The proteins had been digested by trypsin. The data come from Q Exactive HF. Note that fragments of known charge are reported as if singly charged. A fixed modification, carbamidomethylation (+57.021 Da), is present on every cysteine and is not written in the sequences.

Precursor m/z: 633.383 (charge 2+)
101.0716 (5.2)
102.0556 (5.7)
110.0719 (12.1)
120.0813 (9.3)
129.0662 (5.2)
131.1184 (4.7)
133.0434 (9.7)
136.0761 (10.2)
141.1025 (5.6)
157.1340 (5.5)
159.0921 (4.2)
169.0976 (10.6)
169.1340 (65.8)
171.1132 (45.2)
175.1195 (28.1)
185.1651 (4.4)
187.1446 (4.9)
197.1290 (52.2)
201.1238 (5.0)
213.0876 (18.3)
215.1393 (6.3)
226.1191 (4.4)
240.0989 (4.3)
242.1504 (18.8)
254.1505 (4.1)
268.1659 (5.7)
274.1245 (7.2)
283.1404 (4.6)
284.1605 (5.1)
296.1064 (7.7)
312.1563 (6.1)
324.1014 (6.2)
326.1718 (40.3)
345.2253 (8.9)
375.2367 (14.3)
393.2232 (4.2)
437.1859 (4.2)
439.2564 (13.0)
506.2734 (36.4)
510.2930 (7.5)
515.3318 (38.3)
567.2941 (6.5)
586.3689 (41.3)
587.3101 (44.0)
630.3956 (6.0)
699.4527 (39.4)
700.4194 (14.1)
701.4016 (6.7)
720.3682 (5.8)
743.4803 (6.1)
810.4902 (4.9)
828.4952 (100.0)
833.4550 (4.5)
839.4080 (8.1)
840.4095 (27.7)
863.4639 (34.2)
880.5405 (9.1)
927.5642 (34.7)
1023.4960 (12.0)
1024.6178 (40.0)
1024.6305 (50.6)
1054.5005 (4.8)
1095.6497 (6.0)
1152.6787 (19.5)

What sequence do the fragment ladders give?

The uncharged mass of the precursor at m/z 633.383 (2+) is 1264.751 Da.

From a start of water plus a proton (19.018), the y ions read from the C-terminal end:
y1 175.1195: +156.1017 = R
y3 345.2253: +170.1058 = possibly A + V, or G + L/I (order not shown)
y5 515.3318: +170.1065 = possibly A + V, or G + L/I (order not shown)
y6 586.3689: +71.0371 = A
y7 699.4527: +113.0838 = L/I
y8 828.4952: +129.0425 = E
y9 927.5642: +99.0690 = V
y10 1024.6178: +97.0536 = P
y11 1095.6497: +71.0319 = A
y12 1152.6787: +57.0290 = G
Spacing between the final y ion and MH+: 113.08 = L/I

The b series goes from the N-terminus, and its starting value is a proton (1.007):
b2 171.1132: +170.1059 = possibly A + V, or G + L/I (order not shown)
b3 242.1504: +71.0372 = A

These steps get as far as LGAPVELA{170.1065}{170.1058}R, leaving the gaps open. L is written for L/I.

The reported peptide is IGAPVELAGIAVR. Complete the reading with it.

170.1065 Da is GI, whose residues add up to 170.106.
170.1058 Da is AV, whose residues add up to 170.106.
Whole peptide: calculated 1264.750 Da, measured 1264.751.

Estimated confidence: 99%
Peaks accounted for:
immonium E	102.06
b2	171.11
y1	175.12
internal-GAP	226.12
b3	242.15
internal-APV	268.17
internal-PVE	326.17
y3	345.23
internal-PVEL	439.26
internal-PVELA	510.29
y5	515.33
y6	586.37
y7	699.45
y8-H2O	810.49
y8	828.50
y9	927.56
y10	1024.62
y11	1095.65
y12	1152.68